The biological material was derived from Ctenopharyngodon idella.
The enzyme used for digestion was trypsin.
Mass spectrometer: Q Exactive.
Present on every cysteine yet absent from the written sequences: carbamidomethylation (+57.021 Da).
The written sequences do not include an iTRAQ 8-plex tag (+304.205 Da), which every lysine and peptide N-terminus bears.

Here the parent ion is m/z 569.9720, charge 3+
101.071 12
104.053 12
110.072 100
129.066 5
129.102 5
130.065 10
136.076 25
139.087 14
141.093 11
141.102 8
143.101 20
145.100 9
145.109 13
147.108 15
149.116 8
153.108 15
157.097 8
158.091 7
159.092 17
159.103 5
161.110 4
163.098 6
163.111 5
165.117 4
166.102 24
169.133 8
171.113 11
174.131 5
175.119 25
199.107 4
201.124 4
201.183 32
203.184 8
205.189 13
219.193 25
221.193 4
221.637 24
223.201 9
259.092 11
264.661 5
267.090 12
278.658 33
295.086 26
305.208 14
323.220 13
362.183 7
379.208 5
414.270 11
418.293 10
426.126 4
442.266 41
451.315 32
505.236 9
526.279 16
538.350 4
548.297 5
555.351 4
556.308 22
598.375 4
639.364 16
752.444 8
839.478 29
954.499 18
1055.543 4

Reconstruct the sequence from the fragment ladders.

At charge 3+, a precursor m/z of 569.9720 gives a neutral mass of 1706.894 Da.

Reading from the C-terminal end, the y series starts at water plus a proton (19.018):
y1 175.119: +156.101 = R
y3 379.208: +204.089 = a gap that may be F + G (this step gives no order)
y4 526.279: +147.071 = F
y5 639.364: +113.085 = L/I
y6 752.444: +113.080 = L/I
y7 839.478: +87.034 = S
y8 954.499: +115.021 = perhaps D
y9 1055.543: +101.044 = T
From the end of the y ladder to the whole peptide (MH+): 652.36 = a gap of unknown composition

b ladder, read from the N-terminal end, beginning with a proton (1.007):
b1 442.266: +441.259 = H with the terminal +304.21
b2 556.308: +114.042 = N

Joining the ladders at b 556.308 and y 1055.543: 97.06 = P

From these steps alone: HNPT<115.021>SLLF<204.089>R. Mass does not tell L from I, so L stands for either.

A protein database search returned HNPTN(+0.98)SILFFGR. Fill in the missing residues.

The gap of 115.021 is N(+0.98), calculated 115.027.
The gap of 204.089 is FG, calculated 204.090.
The whole peptide comes to 1706.905 Da, against 1706.894 measured.

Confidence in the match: 0.99
Peaks accounted for: 110.072 -> immonium H, 158.091 -> y1-17, 171.113 -> internal PT-28, 175.119 -> y1, 199.107 -> internal PT, 201.124 -> internal SI, 221.637 -> b1(2+), 278.658 -> b2(2+), 362.183 -> y3-17, 379.208 -> y3, 414.270 -> a1, 442.266 -> b1, 526.279 -> y4, 556.308 -> b2, 639.364 -> y5, 752.444 -> y6, 839.478 -> y7, 954.499 -> y8, 1055.543 -> y9